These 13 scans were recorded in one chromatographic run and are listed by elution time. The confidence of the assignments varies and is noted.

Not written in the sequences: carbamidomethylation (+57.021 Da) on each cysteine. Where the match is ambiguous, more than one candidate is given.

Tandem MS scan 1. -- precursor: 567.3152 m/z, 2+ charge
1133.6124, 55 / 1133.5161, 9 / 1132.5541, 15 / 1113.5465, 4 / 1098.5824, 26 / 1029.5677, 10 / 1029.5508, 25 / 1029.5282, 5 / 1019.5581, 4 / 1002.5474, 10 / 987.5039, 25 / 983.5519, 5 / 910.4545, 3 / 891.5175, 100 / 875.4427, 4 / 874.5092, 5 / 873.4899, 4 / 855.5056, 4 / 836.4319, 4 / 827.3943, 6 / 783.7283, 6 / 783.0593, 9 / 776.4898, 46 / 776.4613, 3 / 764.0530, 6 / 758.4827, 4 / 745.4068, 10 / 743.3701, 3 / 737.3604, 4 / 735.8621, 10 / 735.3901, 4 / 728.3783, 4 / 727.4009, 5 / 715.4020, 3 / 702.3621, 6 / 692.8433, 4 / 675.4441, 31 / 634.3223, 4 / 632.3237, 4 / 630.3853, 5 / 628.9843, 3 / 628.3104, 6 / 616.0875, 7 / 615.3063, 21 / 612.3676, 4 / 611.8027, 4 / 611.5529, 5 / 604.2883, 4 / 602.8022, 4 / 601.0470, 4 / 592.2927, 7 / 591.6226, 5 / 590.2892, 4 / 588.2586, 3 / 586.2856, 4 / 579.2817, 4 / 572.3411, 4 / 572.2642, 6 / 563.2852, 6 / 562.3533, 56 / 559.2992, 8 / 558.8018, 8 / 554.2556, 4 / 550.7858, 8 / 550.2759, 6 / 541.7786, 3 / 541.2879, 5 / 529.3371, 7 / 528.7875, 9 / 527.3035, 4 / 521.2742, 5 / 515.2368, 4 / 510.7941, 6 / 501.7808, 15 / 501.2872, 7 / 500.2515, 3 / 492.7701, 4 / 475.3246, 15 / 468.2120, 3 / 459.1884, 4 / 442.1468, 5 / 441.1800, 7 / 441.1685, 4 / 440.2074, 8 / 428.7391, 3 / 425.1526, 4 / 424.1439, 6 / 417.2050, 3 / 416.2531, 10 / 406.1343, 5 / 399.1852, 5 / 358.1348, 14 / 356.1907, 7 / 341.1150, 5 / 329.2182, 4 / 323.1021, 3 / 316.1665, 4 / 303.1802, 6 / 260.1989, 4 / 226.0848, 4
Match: NQDTISSKLK - 99%
Fragment ions: b2-NH3 226.0848; y2 260.1989; y6-H2O²⁺ 329.2182; b3-NH3 341.1150; b3 358.1348; internal-ISSK 416.2531; b4-H2O 441.1685; b4 459.1884; y4 475.3246; y9-H2O²⁺ 501.2872; y9-NH3²⁺ 501.7808; b5-H2O 554.2556; precursor-NH3²⁺ 558.8018; precursor-NH3²⁺ M+1 559.2992; y5 562.3533; b5 572.2642; y6 675.4441; y7-H2O 758.4827; y7 776.4898; y8-H2O 873.4899; y8 891.5175; b9 987.5039; y9-NH3 1002.5474; y9 1019.5581; precursor 1133.6124

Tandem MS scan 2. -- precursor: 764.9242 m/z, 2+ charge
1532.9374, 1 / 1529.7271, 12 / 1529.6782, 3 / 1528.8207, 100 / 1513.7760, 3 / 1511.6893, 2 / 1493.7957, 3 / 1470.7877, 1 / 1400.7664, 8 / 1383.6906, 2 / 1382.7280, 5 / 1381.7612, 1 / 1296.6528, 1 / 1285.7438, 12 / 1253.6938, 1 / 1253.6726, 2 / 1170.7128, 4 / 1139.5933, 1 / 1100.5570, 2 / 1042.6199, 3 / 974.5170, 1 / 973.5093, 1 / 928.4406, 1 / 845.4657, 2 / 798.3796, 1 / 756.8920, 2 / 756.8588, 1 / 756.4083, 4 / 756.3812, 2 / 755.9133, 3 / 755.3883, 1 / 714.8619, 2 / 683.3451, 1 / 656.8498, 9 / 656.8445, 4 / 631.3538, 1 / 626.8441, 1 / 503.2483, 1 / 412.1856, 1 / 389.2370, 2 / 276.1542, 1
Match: GAN[Deamidated]DKPKTDIVLEK - 98%
Fragment ions: y2 276.1542; y3 389.2370; b13-NH3²⁺ 683.3451; precursor-H2O²⁺ 755.9133; precursor-NH3²⁺ 756.4083; b9 928.4406; y9 1042.6199; y10 1170.7128; b12 1253.6726; y11 1285.7438; b13 1382.7280; y12 1400.7664; precursor 1528.8207

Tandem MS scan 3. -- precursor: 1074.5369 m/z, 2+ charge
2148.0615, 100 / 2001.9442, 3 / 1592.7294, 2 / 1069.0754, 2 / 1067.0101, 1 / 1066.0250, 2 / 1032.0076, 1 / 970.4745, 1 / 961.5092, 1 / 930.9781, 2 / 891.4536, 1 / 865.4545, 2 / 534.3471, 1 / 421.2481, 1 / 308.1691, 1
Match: AHVLISSSTQ[Deamidated]EERDNLYGK - 70%; AHVLISSSTQEERDN[Deamidated]LYGK - 5%
The peaks do not settle the modification site.
Fragment ions (first sequence): b3 308.1691; b4 421.2481; b5 534.3471; y7 865.4545; b16²⁺ 891.4536; y17²⁺ 970.4745; precursor-NH3²⁺ 1066.0250; b18 2001.9442; precursor 2148.0615

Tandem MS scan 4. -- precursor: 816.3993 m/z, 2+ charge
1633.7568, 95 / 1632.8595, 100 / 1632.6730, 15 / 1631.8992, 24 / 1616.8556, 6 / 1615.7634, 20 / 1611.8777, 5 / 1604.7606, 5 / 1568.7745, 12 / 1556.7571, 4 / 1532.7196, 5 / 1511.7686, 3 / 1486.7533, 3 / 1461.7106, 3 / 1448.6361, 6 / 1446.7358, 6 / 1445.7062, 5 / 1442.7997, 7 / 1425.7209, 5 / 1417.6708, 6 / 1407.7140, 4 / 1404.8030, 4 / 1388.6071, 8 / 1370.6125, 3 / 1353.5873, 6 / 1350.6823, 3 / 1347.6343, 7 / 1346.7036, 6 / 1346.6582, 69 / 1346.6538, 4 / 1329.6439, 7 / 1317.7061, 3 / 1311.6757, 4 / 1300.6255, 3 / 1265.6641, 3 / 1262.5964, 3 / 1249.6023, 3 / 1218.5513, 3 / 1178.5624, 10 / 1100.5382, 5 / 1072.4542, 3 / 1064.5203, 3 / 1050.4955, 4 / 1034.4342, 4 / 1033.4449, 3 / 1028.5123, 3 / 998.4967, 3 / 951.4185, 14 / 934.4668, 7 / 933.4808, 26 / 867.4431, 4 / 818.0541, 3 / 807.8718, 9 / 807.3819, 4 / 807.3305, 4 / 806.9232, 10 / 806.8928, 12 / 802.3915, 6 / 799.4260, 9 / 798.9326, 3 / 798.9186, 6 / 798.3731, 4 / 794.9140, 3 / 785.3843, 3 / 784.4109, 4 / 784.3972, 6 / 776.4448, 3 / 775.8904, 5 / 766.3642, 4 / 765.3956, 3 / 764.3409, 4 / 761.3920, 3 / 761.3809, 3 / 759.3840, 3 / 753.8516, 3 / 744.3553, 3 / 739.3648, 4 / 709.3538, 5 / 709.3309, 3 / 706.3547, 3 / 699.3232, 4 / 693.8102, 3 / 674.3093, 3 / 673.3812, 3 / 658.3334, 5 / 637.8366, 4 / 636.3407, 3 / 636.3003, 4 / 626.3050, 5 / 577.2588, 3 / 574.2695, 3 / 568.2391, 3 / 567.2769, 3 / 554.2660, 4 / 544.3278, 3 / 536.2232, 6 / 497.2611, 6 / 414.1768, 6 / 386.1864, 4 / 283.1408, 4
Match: DAVPANMPYQ[Deamidated]QVAAR - 70%; DAVPANMPYQQ[Deamidated]VAAR - 10%
The peaks do not settle the modification site.
Fragment ions (first sequence): y8 933.4808; y9 1064.5203; y10 1178.5624; y11 1249.6023; y12 1346.6538

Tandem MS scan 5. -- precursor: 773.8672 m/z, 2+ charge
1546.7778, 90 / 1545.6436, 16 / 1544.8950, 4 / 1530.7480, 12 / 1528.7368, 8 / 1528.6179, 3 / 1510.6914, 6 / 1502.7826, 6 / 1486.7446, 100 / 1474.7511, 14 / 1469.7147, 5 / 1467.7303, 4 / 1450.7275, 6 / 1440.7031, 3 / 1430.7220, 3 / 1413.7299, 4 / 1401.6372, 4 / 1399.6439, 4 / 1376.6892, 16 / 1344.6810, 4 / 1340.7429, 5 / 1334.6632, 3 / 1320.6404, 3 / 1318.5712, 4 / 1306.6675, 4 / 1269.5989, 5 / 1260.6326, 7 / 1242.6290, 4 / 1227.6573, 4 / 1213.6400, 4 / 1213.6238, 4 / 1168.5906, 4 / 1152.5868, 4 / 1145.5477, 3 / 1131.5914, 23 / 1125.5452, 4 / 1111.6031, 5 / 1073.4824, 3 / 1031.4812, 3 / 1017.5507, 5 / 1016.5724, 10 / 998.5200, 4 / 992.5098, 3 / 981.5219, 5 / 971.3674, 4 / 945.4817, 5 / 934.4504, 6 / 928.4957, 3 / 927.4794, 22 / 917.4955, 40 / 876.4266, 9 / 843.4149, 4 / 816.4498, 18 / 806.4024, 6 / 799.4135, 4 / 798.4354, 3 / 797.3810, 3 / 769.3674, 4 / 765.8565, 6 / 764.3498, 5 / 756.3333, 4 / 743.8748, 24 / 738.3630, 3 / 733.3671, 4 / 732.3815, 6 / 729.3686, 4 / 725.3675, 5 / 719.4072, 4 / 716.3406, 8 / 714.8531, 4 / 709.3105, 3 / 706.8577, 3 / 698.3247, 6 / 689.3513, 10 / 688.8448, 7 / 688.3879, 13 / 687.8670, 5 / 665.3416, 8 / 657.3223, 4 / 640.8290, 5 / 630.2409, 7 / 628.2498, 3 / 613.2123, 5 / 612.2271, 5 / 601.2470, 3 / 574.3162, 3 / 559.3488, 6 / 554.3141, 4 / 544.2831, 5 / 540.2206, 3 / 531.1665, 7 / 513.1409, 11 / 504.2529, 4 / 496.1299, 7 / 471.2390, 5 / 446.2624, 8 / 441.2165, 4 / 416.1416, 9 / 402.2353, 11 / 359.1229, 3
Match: N[Deamidated]GNEDVTQEIIDAK - 80%; NGN[Deamidated]EDVTQEIIDAK - 15%
The peaks do not settle the modification site.
Fragment ions (first sequence): internal-NED 359.1229; b4 416.1416; y4 446.2624; b5 531.1665; y5 559.3488; b6-H2O 612.2271; b6-NH3 613.2123; b6 630.2409; y6 688.3879; y7-H2O 798.4354; y7-NH3 799.4135; y7 816.4498; y8 917.4955; b9-NH3 971.3674; y9 1016.5724; y10 1131.5914; y11-H2O 1242.6290; y11 1260.6326

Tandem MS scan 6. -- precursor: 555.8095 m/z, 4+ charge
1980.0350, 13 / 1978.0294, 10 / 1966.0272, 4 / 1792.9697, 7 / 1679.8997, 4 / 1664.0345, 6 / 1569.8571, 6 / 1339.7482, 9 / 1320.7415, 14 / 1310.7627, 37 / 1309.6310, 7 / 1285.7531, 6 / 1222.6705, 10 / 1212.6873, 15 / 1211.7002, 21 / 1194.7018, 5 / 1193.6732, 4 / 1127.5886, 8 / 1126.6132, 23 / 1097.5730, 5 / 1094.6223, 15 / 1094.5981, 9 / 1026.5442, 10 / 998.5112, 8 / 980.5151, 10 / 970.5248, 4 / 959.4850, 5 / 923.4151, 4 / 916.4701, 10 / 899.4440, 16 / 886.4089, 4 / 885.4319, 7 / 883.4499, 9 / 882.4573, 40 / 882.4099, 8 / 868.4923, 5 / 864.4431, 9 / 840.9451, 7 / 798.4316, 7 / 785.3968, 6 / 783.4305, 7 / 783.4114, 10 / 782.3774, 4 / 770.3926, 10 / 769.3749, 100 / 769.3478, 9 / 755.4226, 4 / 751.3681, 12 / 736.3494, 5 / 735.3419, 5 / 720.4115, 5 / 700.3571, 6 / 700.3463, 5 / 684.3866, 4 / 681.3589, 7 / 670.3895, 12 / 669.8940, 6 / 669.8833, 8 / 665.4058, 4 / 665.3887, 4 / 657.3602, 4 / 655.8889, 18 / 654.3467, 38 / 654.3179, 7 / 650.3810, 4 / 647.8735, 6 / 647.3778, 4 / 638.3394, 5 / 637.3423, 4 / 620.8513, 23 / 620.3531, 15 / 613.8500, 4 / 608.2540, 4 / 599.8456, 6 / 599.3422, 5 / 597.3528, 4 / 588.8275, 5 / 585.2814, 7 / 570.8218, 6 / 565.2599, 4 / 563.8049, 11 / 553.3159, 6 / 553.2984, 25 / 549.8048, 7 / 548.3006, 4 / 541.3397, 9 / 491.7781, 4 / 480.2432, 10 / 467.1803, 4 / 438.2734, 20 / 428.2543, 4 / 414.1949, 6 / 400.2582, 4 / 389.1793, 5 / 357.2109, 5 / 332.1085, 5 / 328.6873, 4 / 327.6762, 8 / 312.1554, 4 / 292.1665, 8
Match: no peptide assigned

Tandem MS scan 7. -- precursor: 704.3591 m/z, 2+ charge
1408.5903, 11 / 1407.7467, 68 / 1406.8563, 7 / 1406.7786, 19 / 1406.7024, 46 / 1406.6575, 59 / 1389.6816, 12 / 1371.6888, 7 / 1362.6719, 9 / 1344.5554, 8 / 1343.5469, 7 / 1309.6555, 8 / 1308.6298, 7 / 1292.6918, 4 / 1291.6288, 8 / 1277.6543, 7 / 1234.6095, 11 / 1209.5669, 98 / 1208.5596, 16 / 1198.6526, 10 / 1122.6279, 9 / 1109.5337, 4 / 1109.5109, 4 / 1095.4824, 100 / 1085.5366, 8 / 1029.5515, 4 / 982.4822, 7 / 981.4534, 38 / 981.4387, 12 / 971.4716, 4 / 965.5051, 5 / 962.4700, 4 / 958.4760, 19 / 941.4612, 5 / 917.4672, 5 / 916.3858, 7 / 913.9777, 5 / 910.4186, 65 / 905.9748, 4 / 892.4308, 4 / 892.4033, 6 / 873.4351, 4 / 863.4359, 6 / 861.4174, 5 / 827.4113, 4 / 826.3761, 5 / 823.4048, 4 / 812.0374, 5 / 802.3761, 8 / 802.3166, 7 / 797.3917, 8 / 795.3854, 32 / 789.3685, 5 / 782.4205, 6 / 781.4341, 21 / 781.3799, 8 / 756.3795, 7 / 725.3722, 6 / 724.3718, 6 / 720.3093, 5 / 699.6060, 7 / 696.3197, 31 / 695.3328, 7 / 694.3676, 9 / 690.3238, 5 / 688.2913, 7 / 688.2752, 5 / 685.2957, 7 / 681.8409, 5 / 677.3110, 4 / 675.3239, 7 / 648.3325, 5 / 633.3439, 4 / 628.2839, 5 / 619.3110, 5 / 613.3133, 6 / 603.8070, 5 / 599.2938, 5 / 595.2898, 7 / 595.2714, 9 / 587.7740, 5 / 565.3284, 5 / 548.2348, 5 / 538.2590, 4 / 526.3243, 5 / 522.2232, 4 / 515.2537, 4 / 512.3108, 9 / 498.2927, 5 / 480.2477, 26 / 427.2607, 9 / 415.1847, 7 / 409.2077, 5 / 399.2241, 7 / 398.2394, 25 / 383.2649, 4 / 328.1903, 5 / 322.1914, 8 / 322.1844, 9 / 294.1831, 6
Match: VVIN[Deamidated]ADVTDADFK - 65%
Fragment ions: y2 294.1831; internal-VIN[Deamidated]A 399.2241; y3 409.2077; internal-IN[Deamidated]AD 415.1847; b4 427.2607; y4 480.2477; b5 498.2927; y5 595.2714; b6 613.3133; b7-H2O 694.3676; y6 696.3197; y7 795.3854; y8-H2O 892.4033; y8 910.4186; y9 981.4534; b10-NH3 982.4822; y11 1209.5669; y12 1308.6298

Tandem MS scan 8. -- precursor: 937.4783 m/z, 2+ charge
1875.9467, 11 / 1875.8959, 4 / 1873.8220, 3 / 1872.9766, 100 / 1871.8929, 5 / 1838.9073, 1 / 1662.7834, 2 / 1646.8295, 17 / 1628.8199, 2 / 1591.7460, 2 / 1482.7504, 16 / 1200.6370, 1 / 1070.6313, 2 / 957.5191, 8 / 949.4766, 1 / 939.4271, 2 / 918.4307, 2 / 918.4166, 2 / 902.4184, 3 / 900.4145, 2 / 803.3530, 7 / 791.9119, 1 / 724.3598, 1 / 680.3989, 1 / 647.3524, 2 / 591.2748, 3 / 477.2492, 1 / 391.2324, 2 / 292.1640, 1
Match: YKVPQLEIVPN[Deamidated]SAEER isolated at M+1 - 60%
Fragment ions: b2 292.1640; b3 391.2324; y5 591.2748; y7 803.3530; y8 902.4184; b9 1070.6313; y13 1482.7504; precursor 1872.9766

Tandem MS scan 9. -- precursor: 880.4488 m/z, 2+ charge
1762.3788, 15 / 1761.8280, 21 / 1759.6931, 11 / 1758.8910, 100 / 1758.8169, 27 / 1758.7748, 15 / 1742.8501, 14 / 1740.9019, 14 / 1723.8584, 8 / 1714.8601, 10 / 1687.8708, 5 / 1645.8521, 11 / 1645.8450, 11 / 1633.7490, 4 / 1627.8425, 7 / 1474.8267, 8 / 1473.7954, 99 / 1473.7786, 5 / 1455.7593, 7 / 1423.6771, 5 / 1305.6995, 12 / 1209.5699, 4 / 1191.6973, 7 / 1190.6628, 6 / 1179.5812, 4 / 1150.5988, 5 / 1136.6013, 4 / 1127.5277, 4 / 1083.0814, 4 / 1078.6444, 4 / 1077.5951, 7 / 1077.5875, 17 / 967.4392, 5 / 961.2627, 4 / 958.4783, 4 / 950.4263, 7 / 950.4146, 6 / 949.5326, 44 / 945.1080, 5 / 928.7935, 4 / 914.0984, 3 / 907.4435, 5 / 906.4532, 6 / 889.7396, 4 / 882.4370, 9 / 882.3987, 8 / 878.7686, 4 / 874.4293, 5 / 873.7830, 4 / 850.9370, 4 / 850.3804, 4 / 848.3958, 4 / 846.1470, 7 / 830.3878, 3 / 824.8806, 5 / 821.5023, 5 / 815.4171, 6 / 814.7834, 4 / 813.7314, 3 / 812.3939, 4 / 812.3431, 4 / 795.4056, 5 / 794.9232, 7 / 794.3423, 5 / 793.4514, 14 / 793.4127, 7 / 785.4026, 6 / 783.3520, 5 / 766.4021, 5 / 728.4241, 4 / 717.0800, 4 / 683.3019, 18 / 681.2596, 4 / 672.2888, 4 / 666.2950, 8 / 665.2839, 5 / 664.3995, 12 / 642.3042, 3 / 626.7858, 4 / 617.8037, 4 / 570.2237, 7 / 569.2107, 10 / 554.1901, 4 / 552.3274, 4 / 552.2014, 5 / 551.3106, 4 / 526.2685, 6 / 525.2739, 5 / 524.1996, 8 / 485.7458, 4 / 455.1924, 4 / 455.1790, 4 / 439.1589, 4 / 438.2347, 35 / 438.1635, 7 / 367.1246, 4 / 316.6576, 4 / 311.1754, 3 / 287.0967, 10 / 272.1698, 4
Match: NGN[Deamidated]PADLQGVELIYQK - 85%; N[Deamidated]GNPADLQGVELIYQK - 15%
The peaks do not settle the modification site.
Fragment ions (first sequence): b3 287.0967; b4-NH3 367.1246; b5-NH3 438.1635; y3 438.2347; b5 455.1924; y4 551.3106; b6-H2O 552.2014; b6 570.2237; y5 664.3995; b7-H2O 665.2839; b7 683.3019; y6 793.4514; b8-NH3 794.3423; y14²⁺ 794.9232; b9-H2O 850.3804; y8 949.5326; b10-NH3 950.4263; b10 967.4392; y9 1077.5951; y10 1190.6628; b12 1209.5699; y11 1305.6995; y13-H2O 1455.7593; y13 1473.7954; y15-H2O 1627.8425; y15 1645.8450

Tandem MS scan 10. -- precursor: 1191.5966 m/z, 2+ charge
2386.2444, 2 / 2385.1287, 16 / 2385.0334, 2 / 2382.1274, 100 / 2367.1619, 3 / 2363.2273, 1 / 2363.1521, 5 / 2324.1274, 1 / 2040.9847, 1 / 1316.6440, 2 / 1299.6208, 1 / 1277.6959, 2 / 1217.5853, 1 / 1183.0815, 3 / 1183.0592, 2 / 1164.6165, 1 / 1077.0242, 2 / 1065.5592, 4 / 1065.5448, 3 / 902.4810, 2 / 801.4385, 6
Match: IDINENGNYALVYTPVEEISK isolated at M+1 - 80%; IDINEN[Deamidated]GNYALVYTPVEEISK - 5%
Fragment ions (first sequence): y7 801.4385; y8 902.4810; y9 1065.5448; y19²⁺ 1077.0242; y10 1164.6165; b11 1217.5853; y11 1277.6959; b12-NH3 1299.6208; b12 1316.6440

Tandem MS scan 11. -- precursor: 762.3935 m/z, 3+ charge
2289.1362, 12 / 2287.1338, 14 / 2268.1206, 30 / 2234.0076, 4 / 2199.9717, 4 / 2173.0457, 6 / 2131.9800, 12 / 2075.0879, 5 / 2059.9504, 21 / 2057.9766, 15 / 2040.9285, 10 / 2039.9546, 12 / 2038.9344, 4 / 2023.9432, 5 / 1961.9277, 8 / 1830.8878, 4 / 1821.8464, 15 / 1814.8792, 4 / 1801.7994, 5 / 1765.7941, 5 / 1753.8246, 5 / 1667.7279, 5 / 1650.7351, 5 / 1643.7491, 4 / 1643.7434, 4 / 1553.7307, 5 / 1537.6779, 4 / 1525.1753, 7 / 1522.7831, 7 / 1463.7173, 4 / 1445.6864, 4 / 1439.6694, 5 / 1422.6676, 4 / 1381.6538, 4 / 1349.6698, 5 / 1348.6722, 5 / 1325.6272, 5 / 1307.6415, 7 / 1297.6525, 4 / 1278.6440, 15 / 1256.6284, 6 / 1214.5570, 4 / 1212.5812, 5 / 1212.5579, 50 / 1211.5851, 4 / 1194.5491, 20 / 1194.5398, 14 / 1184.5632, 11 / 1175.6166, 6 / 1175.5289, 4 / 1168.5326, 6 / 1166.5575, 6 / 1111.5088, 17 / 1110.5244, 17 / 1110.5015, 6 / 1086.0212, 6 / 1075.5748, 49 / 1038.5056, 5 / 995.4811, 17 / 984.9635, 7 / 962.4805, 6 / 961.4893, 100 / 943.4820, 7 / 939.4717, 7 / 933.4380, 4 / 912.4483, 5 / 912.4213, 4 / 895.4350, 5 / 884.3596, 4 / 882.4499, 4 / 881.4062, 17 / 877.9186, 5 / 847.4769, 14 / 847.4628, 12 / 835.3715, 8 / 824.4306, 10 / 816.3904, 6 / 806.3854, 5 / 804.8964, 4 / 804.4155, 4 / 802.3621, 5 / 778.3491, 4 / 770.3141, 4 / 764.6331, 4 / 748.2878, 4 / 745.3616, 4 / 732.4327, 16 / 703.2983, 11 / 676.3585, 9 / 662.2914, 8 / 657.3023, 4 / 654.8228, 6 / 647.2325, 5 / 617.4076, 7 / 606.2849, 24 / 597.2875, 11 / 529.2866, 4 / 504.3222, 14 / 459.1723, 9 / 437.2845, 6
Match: IITHPN[Deamidated]FN[Deamidated]GNTLDNDIMLIK - 85%; IITHPN[Deamidated]FNGN[Deamidated]TLDNDIMLIK - 10%
The peaks do not settle the modification site.
Fragment ions (first sequence): y4 504.3222; y9-NH3²⁺ 529.2866; b11-H2O²⁺ 597.2875; b11²⁺ 606.2849; y5 617.4076; y6 732.4327; y14²⁺ 804.8964; b7 824.4306; b8 939.4717; y8-H2O 943.4820; y8 961.4893; b10 1110.5244; y10 1175.6166; b11-NH3 1194.5398; b11 1211.5851; b11 M+1 1212.5812; b12-NH3 1307.6415; b13-NH3 1422.6676; b13 1439.6694; b14 1553.7307; b15-H2O 1650.7351

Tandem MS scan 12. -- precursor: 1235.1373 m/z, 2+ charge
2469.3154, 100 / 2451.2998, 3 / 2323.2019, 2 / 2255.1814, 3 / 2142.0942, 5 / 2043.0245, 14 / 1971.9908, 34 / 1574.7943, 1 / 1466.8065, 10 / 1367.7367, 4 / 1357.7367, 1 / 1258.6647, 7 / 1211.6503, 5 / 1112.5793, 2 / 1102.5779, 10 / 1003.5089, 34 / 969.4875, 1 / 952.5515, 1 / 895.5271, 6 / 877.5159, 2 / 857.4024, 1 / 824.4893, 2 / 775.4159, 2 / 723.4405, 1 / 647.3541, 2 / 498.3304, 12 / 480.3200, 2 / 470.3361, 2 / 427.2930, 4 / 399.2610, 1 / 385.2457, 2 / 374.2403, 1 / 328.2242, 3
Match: TLIVTSPEGVGYQ[Deamidated]YVSDQALSIK - 25%; TLIVTSPEGVGYQYVSDQ[Deamidated]ALSIK - 25%
The peaks do not settle the modification site.
Fragment ions (first sequence): b3 328.2242; b4 427.2930; y19 2043.0245; y20 2142.0942; y21 2255.1814; b22 2323.2019; precursor 2469.3154

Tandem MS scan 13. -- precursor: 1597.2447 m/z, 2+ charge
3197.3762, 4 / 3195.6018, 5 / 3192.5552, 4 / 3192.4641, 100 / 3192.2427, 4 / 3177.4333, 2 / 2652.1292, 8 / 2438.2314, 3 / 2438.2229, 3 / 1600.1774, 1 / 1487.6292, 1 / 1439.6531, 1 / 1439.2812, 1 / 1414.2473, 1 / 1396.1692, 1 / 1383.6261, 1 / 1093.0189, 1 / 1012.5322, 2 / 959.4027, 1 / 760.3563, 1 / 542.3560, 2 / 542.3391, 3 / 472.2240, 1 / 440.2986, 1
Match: MIALLPDWAPGYYSQGYSYQQ[Deamidated]AGNNDAAK - 25%; MIALLPDWAPGYYSQGYSYQ[Deamidated]QAGNNDAAK - 25%
The peaks do not settle the modification site.
Fragment ions (first sequence): b5 542.3391; y8 760.3563; y26²⁺ 1439.6531; y14 1487.6292; y24 2652.1292

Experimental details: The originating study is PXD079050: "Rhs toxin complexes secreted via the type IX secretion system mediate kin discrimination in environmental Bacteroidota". Sampled organism(s): Chryseobacterium nematophagum. Sample details: material: culture supernatant (secreted proteins); time: overnight culture; extract: TCA precipitation. Digestion protease: trypsin. Instrument: timsTOF HT.